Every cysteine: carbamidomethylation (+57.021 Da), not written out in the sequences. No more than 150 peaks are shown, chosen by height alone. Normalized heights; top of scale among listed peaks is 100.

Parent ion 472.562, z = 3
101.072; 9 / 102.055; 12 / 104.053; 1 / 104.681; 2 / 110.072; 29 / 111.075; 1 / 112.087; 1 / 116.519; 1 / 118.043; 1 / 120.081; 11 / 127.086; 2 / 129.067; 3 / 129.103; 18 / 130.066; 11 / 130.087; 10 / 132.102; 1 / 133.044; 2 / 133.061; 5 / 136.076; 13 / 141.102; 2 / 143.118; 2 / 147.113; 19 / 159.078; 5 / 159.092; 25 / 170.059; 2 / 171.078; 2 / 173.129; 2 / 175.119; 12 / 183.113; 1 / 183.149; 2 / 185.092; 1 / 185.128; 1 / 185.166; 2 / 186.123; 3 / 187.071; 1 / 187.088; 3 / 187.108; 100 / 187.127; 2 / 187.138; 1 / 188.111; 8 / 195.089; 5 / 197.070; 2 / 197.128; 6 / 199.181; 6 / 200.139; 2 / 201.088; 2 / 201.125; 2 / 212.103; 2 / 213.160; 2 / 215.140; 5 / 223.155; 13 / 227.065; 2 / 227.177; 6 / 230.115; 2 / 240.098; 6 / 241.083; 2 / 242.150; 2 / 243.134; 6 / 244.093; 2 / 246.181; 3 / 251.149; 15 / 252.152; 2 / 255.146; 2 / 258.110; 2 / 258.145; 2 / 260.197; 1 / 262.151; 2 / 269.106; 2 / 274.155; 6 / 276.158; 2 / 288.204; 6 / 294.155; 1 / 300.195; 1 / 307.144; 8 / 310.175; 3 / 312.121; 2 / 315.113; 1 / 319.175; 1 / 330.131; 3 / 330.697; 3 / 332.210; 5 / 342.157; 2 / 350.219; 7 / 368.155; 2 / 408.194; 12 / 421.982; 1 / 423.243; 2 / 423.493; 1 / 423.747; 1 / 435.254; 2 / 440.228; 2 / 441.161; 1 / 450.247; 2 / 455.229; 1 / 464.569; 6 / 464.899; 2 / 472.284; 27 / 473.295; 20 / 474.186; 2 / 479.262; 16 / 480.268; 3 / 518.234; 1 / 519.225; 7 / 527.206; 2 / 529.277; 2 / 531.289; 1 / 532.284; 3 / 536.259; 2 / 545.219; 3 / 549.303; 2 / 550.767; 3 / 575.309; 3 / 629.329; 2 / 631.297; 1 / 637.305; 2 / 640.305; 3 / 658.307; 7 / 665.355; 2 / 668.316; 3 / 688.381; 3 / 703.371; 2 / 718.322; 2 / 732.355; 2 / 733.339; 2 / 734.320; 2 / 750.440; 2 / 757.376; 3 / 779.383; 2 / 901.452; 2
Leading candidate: HIVEWNTQTCK [99%]
Formula: C61H94N18O19S | Theoretical neutral mass: 1414.6663 Da | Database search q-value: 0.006 | Precursor neutral mass: 1414.664 Da | Stretches of unproven order: H1-I2
Assigned peaks:
ion	m/z
y1	147.11
y2	307.14
y3	408.19
y4	536.26
y5	637.31
b2	251.15
b3	350.22
b4	479.26
b5	665.36
b6	779.38
y1-H2O	129.10
y1-NH3	130.09
y4-H2O	518.23
y4-NH3	519.23
y6-H2O	733.34
y6-NH3	734.32
y10-NH3^2+	631.30
b3-H2O	332.21
a2	223.16
imm(Q)	101.07
imm(E)	102.06
imm(H)	110.07
imm(C(cam))	133.04
imm(W)	159.09
imm(H) M+1	111.08
b2 M+1	252.15
b4 M+1	480.27

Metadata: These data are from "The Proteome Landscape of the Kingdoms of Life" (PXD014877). Conditions of this sample: organism: Gallus gallus; fraction: high-pH fraction 7. The proteins had been digested by trypsin. The peptide ions were fragmented by HCD; the mass spectrometer was Q Exactive.